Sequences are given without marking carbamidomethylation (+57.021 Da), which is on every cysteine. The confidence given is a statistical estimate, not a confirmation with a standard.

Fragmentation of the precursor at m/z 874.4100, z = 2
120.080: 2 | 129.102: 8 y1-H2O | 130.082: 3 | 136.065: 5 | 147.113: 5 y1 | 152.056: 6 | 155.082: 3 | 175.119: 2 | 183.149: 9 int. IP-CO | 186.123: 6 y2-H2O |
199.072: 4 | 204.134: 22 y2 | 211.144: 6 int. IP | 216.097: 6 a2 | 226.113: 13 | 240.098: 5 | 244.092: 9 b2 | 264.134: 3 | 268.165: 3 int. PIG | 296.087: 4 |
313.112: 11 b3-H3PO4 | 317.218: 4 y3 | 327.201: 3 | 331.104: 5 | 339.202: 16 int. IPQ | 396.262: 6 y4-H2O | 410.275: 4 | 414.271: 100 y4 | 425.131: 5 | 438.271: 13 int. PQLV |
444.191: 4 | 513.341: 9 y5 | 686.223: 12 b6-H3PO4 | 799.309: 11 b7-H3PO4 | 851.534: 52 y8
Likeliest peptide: NES[Phospho]EDEIPQLVPIGK
Reliability: high
Lower-ranked matches: n/a
Precursor error: -1.3 ppm
Intensity explained: 81%
Backbone bonds with an ion: 7 of 14
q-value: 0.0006
Precursor neutral mass: 1746.805 Da
Peptide ends: one end was not made by the enzyme
Stretches of unproven order: N1-E2, S3-I7, P8-L10

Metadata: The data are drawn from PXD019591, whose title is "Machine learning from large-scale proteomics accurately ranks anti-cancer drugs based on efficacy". The origin of the sample is Homo sapiens. Conditions of this sample: material: cancer cell line. Digestion enzyme: trypsin. Instrument: Q Exactive Plus.